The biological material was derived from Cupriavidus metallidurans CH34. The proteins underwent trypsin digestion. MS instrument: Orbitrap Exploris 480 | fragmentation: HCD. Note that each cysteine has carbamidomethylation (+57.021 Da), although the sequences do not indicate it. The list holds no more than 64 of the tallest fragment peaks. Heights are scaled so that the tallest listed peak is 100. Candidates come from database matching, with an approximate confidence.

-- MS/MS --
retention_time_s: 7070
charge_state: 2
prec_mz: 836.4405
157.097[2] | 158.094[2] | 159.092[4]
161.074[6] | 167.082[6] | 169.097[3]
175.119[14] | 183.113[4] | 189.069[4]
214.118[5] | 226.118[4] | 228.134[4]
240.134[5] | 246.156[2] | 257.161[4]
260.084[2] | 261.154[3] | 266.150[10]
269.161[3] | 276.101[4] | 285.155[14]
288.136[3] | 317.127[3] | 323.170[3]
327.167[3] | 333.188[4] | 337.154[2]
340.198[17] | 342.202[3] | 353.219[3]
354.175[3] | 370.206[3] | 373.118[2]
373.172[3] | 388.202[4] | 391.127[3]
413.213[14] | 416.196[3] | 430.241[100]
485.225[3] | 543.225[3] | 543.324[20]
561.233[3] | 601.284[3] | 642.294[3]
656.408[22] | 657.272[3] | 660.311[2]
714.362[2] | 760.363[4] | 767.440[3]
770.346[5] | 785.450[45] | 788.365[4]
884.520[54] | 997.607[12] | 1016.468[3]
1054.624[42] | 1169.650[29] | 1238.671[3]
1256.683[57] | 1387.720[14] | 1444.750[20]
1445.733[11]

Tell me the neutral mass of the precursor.
Mass (neutral) 1670.866 Da, computed as (m/z − 1.00728) × 2.

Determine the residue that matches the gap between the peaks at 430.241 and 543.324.
That is a gap of 113.083, so it matches leucine or isoleucine (L/I) (residue mass 113.084).

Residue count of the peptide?
17 residues.

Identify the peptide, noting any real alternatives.
AGVGMSDGLVELIPSAR (0.99)

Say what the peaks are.
internal GV	157.10
y1-NH3	158.09
internal GM-CO	161.07
y1	175.12
internal GM	189.07
internal GVG	214.12
b3	228.13
y2	246.16
a4	257.16
internal GMS	276.10
b4	285.16
internal VGM	288.14
y3	333.19
internal LVE	342.20
internal SDGL	373.17
a5	388.20
internal GMSD	391.13
y4-NH3	413.21
b5	416.20
y4	430.24
y5	543.32
y6	656.41
b8-H2O	657.27
y14-NH3++	714.36
a9	760.36
y7-H2O	767.44
b9-H2O	770.35
y7	785.45
b9	788.37
y8	884.52
y9	997.61
b11	1016.47
y10	1054.62
y11	1169.65
y12-H2O	1238.67
y12	1256.68
y13	1387.72
y14	1444.75

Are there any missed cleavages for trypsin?
Count: 0.

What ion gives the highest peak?
m/z: 430.241 | Ion: y4 | Description: the last 4 residues (PSAR), charge 1+

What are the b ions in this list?
b3, b4, b5, b9 and b11.

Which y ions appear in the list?
y1, y2, y3, y4, y5, y6, y7, y8, y9, y10, y11, y12, y13 and y14.